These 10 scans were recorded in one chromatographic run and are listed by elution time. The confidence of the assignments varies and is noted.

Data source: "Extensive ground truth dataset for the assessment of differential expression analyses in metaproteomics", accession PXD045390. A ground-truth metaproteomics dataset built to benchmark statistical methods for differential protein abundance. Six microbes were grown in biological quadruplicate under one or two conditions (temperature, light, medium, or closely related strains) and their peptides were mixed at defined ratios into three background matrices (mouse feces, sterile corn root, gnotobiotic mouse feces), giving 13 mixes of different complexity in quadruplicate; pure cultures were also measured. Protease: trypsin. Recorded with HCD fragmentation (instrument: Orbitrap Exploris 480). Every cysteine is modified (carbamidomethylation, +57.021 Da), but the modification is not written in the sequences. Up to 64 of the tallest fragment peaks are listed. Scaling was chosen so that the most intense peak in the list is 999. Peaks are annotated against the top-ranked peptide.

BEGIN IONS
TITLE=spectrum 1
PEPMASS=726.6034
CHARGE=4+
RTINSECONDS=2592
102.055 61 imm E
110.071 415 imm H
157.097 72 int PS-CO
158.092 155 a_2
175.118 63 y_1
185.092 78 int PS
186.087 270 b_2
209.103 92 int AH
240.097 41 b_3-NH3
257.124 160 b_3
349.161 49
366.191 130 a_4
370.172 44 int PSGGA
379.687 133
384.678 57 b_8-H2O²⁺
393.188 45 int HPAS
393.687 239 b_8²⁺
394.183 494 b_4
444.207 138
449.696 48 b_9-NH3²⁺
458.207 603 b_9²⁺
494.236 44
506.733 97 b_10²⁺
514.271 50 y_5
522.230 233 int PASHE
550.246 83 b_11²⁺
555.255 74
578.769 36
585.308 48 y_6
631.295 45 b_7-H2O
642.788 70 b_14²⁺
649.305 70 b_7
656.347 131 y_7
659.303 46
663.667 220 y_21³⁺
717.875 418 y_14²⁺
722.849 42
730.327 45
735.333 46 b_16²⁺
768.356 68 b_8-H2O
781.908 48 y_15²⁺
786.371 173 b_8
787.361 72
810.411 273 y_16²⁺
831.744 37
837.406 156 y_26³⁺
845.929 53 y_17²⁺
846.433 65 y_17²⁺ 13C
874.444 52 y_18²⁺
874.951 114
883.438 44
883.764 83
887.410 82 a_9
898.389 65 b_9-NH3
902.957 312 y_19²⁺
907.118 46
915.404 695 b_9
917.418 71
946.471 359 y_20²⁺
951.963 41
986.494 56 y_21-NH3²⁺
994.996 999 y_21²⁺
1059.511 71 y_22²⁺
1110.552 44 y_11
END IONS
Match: NAAHPASHEPSGGAGQPARPIEDAAGNPAR
ID confidence: 99%
Other contenders: nothing close

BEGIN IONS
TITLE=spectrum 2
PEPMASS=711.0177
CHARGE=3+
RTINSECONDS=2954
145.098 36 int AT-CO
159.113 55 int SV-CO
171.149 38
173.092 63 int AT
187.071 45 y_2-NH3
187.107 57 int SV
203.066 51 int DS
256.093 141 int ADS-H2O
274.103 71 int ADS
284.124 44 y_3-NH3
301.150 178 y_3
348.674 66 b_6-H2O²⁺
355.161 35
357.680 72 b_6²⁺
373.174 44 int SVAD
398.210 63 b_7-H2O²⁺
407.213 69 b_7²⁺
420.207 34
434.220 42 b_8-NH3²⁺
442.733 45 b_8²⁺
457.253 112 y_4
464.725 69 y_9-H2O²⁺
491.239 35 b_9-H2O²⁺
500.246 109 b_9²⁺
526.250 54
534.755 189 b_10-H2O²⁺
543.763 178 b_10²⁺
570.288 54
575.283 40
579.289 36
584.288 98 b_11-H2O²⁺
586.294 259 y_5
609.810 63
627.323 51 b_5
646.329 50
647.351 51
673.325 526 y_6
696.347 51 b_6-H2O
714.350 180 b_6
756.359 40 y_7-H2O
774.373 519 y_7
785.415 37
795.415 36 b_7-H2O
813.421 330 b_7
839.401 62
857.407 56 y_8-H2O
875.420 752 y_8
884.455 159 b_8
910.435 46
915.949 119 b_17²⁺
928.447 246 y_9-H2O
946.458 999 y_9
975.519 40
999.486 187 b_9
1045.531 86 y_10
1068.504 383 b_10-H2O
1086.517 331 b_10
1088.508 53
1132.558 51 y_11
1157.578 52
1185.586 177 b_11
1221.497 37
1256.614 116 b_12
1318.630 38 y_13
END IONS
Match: LRENNSVADSVATTSERPQG
ID confidence: 99%
Other contenders: nothing close

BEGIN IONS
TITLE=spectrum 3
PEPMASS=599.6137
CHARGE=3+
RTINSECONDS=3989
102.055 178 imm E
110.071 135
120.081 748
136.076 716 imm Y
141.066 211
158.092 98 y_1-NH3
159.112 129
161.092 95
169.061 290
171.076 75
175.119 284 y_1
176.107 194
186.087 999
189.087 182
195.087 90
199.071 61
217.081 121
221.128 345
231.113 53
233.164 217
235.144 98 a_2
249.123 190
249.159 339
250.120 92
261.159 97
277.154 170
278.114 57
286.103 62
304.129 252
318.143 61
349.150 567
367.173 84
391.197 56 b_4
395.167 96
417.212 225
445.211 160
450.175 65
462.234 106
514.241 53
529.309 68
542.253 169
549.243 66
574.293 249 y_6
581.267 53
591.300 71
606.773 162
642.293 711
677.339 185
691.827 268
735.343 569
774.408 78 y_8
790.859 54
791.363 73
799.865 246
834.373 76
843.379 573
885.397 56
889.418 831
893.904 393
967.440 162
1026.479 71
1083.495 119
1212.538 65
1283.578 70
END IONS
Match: YVAGDDETTASLGEAAAR
ID confidence: 60%
Other contenders: something else [40%]
Another precursor seems to contribute: ANYLFTSESVAEGHPDKVCDR [z=4] - b_2 186.087, b_3 349.150, y_3 450.175, b_4 462.234, y_4 549.243, y_5 677.339, y_7 889.418, y_8 1026.479, y_9 1083.495, y_10 1212.538, y_11 1283.578

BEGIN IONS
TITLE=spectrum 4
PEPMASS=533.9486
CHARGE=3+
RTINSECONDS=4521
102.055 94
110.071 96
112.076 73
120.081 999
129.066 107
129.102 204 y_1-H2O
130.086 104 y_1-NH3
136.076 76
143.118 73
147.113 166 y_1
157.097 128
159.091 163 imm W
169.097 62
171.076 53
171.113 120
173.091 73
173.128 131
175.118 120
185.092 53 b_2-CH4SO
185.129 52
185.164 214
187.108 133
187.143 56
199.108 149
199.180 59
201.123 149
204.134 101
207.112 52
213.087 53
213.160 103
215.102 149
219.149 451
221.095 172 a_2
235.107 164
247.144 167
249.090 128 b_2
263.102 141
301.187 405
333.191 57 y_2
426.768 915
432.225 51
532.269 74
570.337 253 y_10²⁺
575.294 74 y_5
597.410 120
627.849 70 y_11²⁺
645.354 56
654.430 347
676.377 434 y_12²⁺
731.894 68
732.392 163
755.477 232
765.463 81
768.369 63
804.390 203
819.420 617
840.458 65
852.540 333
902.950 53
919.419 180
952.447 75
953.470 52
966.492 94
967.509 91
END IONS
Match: M(ox)TPDVRPLVAGNWK
ID confidence: 90%
Other contenders: nothing close
Another precursor seems to contribute: VFSSIDELR [z=2] - y_1 175.118, b_2 247.144, y_4 532.269, y_5 645.354, y_6 732.392, y_7 819.420, y_8 966.492

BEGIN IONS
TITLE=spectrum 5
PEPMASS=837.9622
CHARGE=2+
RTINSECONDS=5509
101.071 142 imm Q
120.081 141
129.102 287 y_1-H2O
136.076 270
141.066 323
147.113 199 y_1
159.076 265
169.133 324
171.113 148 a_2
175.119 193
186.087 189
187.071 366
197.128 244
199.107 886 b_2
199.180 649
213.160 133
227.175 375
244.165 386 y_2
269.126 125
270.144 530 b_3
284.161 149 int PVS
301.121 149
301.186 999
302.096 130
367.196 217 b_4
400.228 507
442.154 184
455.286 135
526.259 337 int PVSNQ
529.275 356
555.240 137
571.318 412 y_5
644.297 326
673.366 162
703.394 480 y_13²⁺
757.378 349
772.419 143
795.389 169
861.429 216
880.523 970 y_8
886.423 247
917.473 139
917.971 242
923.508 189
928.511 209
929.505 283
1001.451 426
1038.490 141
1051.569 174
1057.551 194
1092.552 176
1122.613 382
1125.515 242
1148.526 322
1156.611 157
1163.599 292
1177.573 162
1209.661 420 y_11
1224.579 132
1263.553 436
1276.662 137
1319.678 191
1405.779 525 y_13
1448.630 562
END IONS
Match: (ac)-GVAPVSNQPLVAQQPK
ID confidence: 99%
Other contenders: nothing close
Another precursor seems to contribute: ILGQDFDELDEPQR [z=2] - y_1 175.119, b_2 227.175, y_3 400.228, y_4 529.275, y_5 644.297, y_6 757.378, y_7 886.423, y_8 1001.451, y_9 1148.526, y_10 1263.553, y_12 1448.630

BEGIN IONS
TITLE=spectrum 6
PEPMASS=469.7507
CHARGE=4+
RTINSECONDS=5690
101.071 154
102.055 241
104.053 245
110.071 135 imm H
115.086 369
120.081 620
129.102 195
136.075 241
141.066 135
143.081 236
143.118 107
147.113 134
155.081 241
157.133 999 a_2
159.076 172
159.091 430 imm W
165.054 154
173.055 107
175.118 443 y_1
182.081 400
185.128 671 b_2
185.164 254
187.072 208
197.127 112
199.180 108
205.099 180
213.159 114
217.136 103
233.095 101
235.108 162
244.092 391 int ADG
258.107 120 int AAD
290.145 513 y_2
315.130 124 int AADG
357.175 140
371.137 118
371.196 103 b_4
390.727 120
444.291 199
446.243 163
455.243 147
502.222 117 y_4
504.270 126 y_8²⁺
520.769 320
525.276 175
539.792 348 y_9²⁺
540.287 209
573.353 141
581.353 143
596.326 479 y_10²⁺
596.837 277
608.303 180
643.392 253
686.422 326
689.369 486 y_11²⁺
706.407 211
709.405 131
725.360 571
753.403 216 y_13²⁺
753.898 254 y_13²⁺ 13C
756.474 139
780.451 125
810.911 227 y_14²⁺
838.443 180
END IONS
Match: LAADGAWLAHVLRPDDR
ID confidence: 99%
Other contenders: nothing close

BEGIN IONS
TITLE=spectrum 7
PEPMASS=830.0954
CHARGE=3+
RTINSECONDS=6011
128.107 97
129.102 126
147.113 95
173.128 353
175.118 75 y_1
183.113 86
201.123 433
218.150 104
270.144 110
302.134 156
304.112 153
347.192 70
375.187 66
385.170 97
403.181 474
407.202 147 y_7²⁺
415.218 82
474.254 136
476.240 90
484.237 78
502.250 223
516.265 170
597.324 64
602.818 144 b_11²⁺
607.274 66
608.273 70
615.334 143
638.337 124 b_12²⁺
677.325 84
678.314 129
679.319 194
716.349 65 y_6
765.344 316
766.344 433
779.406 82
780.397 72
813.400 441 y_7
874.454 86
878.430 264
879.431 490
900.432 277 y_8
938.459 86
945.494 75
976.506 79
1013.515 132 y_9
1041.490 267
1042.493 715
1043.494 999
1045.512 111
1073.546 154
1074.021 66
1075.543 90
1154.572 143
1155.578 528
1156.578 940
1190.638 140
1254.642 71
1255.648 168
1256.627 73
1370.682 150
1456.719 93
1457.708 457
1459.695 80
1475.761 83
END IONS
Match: NAGLIHIEQLDAAELSPGEFAHR
ID confidence: 90%
Other contenders: nothing close
Another precursor seems to contribute: KISTSEEVAQVGTISANGDKQVGLDIAEAMQK [z=4] - y_1 147.113, y_6 677.325, b_8 874.454, b_9 945.494, b_10 1073.546, y_10 1075.543

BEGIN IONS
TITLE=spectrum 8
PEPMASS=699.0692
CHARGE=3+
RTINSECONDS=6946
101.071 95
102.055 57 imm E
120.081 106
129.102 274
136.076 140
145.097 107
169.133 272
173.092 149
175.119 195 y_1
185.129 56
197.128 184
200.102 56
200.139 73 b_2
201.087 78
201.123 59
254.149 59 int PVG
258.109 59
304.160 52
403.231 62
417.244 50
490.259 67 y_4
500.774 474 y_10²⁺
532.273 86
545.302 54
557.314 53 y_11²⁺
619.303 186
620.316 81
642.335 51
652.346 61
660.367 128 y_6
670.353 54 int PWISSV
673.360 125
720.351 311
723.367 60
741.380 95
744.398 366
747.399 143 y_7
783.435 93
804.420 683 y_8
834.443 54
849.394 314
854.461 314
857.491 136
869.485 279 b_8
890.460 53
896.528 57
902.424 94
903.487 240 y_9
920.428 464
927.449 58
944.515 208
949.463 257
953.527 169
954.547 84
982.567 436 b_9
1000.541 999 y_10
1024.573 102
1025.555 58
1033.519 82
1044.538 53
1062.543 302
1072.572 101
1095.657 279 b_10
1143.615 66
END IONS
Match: AKPWISSVLLPVGSGLEVSR
ID confidence: 99%
Other contenders: nothing close
Another precursor seems to contribute: KPEVDATLVAQSIAQQLER [z=3] - y_2 304.160, y_3 417.244, y_4 545.302, y_5 673.360, b_7 741.380, y_6 744.398, b_8 854.461, y_8 944.515, b_9 953.527, y_9 1072.572, y_10 1143.615

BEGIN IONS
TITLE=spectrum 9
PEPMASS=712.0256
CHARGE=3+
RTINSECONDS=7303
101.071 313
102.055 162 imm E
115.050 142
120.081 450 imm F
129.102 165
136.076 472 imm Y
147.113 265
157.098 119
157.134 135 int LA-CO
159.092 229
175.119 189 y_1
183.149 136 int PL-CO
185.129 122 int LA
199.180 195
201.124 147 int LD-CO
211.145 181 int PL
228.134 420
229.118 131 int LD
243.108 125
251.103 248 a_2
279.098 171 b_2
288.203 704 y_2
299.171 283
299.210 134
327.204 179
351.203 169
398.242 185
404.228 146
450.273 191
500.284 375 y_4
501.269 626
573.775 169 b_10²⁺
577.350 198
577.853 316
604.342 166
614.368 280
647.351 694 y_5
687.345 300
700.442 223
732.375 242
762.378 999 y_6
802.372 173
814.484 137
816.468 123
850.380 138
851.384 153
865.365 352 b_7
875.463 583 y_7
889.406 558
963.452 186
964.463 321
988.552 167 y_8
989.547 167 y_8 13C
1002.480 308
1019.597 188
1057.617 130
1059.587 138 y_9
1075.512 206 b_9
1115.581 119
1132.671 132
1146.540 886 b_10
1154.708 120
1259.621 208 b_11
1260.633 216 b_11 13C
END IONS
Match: DYVSRDEPLAILDFPDIR
ID confidence: 90%
Other contenders: nothing close

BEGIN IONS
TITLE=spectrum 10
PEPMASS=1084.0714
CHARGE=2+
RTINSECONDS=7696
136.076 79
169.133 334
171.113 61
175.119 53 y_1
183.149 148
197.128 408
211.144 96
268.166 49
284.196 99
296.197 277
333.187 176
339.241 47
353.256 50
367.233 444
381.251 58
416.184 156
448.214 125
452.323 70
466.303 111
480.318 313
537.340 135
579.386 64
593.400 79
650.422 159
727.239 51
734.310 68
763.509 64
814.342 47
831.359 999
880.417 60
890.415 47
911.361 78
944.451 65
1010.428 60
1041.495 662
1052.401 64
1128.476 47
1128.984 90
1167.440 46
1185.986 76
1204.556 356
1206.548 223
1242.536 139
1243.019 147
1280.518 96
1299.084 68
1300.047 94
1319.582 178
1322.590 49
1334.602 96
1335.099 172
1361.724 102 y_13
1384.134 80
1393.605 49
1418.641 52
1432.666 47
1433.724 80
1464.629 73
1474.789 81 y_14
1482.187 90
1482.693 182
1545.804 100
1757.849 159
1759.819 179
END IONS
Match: AFSSGTAAITSTILSLVEAGDR
ID confidence: 60%
Other contenders: PQGEPLLRPDLRHPDDRR [5%]; something else [35%]
The evidence is split between these peptides.